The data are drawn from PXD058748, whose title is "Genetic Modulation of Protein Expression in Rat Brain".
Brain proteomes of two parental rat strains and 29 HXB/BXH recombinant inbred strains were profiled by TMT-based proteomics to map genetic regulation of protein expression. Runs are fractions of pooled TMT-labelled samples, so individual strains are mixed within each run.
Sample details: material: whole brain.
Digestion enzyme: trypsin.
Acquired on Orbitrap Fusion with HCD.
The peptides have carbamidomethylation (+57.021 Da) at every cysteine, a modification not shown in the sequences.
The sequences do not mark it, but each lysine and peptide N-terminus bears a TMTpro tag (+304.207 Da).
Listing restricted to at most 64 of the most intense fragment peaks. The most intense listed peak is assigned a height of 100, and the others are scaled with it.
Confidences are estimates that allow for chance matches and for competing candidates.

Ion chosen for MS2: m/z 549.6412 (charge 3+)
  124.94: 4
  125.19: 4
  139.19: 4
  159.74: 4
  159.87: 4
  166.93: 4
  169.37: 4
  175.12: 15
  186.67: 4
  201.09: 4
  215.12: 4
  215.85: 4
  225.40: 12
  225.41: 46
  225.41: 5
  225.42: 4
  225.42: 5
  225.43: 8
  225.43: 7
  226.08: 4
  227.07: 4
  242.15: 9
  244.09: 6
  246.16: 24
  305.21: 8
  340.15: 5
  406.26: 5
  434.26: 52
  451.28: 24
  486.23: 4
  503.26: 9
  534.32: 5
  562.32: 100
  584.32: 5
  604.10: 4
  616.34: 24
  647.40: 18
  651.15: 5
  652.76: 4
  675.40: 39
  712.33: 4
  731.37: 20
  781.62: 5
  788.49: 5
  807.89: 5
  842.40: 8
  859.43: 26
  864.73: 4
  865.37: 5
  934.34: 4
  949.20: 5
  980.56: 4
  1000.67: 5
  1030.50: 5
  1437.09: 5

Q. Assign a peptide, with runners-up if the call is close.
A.
* EQLIQDLQEAR - high, 99%

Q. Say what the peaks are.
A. y1+ (175.12), internal QL (242.15), internal QD (244.09), y2+ (246.16), whole tag (305.21), a1+ (406.26), b1+ (434.26), y4-NH3+ (486.23), y4+ (503.26), a2+ (534.32), b2+ (562.32), y5+ (616.34), a3+ (647.40), b3+ (675.40), y6+ (731.37), b4+ (788.49), y7-NH3+ (842.40), y7+ (859.43)

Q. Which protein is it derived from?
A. GRIP1-associated protein 1 (Gripap1, Q9JHZ4), residues 409 to 419.